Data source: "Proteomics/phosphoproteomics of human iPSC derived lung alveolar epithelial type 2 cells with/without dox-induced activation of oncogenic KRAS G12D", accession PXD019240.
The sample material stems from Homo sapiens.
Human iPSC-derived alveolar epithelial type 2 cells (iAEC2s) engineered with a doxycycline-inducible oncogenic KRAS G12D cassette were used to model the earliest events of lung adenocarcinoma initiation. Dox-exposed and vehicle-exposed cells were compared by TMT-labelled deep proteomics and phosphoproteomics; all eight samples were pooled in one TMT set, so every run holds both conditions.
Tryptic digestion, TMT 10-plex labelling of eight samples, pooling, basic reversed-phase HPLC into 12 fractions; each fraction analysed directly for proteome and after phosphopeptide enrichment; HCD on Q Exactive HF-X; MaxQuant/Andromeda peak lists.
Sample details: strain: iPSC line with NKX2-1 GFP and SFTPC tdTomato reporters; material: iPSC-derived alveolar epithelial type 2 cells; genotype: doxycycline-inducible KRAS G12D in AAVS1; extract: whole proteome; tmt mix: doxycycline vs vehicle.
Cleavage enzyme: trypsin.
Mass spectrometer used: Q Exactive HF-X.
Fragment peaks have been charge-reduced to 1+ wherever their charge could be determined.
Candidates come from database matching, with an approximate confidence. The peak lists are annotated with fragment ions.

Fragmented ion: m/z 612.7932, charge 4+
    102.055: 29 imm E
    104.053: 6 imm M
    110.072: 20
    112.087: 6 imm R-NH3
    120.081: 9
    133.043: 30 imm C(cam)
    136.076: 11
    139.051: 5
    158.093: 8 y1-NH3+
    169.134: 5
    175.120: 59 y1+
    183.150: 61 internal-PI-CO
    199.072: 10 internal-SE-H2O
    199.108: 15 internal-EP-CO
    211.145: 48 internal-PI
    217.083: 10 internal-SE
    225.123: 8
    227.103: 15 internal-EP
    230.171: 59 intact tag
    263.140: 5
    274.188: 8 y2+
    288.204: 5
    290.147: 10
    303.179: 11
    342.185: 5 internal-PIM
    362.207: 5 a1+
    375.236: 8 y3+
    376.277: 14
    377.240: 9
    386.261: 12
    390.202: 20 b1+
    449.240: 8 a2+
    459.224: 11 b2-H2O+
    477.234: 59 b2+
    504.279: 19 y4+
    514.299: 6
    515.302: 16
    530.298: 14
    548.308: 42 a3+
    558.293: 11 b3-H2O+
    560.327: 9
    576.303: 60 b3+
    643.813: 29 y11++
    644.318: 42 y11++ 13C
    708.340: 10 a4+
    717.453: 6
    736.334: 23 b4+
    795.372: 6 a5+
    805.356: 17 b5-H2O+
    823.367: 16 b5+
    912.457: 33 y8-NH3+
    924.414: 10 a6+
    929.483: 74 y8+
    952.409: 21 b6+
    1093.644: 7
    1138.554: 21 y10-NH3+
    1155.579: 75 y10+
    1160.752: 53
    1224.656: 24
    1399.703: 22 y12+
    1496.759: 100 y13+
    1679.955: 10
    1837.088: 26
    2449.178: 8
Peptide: (+229.16)-C(+57.02)SVC(+57.02)SEPIMPEPGRDETVR
P(correct): 99%
Modified residues: a TMT 6/10/11-plex tag on the N-terminus, carbamidomethylation on C1 and carbamidomethylation on C4
Molecular formula: C97[13C]4H167N28[15N]O35S3
Monoisotopic mass: 2447.1446 Da
Matched intensity: 79%
Bonds covered: 14 of 18
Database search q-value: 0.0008
Protein's organism: Homo sapiens
Measured neutral mass: 2447.144 Da